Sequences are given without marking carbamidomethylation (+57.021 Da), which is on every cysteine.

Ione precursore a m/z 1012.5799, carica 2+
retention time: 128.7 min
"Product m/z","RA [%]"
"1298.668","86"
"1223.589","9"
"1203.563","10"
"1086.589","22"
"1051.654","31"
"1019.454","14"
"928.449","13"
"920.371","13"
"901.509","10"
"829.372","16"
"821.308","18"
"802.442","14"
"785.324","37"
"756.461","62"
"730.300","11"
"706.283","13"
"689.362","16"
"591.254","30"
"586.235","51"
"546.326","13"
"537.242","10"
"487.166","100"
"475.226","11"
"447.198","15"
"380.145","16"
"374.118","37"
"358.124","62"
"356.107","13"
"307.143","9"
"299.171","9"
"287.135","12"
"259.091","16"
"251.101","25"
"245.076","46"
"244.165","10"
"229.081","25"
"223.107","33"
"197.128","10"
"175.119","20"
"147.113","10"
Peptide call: FIQGTVAQGAPVVPISAQLK
Confidence: low, 60%
Precursor neutral mass: 2023.145 Da
Annotated peaks:
147.11: y1
546.33: y5
756.46: y7
1051.65: y10

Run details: Sampled organism(s): Schistosoma mansoni. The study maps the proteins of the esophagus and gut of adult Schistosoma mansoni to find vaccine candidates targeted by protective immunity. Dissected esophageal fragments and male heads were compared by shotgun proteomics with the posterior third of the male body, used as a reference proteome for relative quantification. Experimental condition: material: male posterior third (back end); time: adult, 45 days after mouse infection; sex: male. Cleavage enzyme: trypsin.